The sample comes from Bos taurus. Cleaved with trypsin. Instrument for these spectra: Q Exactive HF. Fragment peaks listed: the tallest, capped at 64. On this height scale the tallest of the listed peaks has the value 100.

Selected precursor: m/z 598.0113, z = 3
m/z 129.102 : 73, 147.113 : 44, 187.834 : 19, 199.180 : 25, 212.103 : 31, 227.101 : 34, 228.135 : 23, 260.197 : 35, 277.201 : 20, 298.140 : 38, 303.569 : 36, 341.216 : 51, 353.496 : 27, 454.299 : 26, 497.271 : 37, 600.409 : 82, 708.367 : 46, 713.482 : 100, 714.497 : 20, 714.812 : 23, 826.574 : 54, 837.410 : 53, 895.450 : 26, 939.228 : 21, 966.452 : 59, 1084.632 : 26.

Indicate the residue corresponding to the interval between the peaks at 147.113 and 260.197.
A residue mass of 113.084, that of leucine or isoleucine (L/I), matches the observed gap of 113.084.

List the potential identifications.
KAPEAPNEELINLLLK (99%)

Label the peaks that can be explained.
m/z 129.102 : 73 y1-H2O, 147.113 : 44 y1, 187.834 : 19 ?, 199.180 : 25 ?, 212.103 : 31 internal PN, 227.101 : 34 internal PE, 228.135 : 23 internal IN, 260.197 : 35 y2, 277.201 : 20 ?, 298.140 : 38 internal APE, 303.569 : 36 ?, 341.216 : 51 internal LIN, 353.496 : 27 ?, 454.299 : 26 internal LINL, 497.271 : 37 b5, 600.409 : 82 y5, 708.367 : 46 b7, 713.482 : 100 ?, 714.497 : 20 ?, 714.812 : 23 ?, 826.574 : 54 y7, 837.410 : 53 b8, 895.450 : 26 ?, 939.228 : 21 ?, 966.452 : 59 b9, 1084.632 : 26 ?.

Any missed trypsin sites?
1 altogether: after K1.

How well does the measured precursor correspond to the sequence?
The theoretical value, m/z 598.0120, yields a relative error of -1.2 ppm.

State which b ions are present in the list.
b5, b7, b8 and b9.

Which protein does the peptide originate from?
Vacuolar protein sorting 13 homolog C (VPS13C, E1BPX1), residues 899 to 914.